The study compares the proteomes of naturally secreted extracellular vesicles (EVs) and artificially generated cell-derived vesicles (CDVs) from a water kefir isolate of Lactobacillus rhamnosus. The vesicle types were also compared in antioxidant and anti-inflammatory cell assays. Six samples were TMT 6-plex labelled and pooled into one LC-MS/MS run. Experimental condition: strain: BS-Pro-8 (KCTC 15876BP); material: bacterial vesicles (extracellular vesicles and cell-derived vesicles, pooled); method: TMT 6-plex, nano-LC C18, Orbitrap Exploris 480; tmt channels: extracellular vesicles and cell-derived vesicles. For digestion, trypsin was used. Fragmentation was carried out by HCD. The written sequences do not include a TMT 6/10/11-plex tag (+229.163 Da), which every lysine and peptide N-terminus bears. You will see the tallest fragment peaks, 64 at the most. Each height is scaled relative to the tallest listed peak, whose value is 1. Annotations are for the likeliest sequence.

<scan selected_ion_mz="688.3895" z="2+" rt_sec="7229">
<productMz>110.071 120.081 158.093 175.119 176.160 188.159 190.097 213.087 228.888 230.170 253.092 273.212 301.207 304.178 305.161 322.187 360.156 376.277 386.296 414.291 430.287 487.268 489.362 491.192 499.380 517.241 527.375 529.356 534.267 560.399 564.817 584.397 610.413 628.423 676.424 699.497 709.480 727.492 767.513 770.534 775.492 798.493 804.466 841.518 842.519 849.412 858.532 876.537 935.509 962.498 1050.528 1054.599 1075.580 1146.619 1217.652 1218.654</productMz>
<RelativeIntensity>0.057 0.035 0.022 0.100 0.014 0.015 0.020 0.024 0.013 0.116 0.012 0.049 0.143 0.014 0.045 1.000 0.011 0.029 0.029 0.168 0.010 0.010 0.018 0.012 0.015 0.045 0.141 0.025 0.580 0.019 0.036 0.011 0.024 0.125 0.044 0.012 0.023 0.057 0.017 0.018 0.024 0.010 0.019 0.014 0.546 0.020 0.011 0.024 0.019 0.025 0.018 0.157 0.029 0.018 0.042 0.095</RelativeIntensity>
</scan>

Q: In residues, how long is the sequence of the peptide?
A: The peptide has 10 residues.

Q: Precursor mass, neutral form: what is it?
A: 1374.764 Da, from (m/z − 1.00728) × 2.

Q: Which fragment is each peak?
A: [(175.119, "y1 +R"), (322.187, "y2 +F"), (534.267, "y4 +PD"), (849.412, "y7 +TVD"), (962.498, "y8 +L"), (1075.580, "y9 +L"), (301.207, "b1 +A"), (414.291, "b2 +L"), (527.375, "b3 +L"), (628.423, "b4 +T"), (727.492, "b5 +V"), (842.519, "b6 +D"), (1054.599, "b8 +PD"), (158.093, "y1-NH3"), (304.178, "y2-H2O"), (305.161, "y2-NH3"), (517.241, "y4-NH3"), (610.413, "b4-H2O"), (709.480, "b5-H2O"), (273.212, "a1"), (386.296, "a2"), (499.380, "a3"), (699.497, "a5"), (213.087, "internal DP"), (360.156, "internal PDF"), (120.081, "immonium F"), (230.170, "cleaved tag")]

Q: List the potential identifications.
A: {"ALLTVDPDFR": "strong, 90%"}

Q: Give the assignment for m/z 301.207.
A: m/z: 301.207 | Ion: b1 | Description: the first residue (A), charge 1+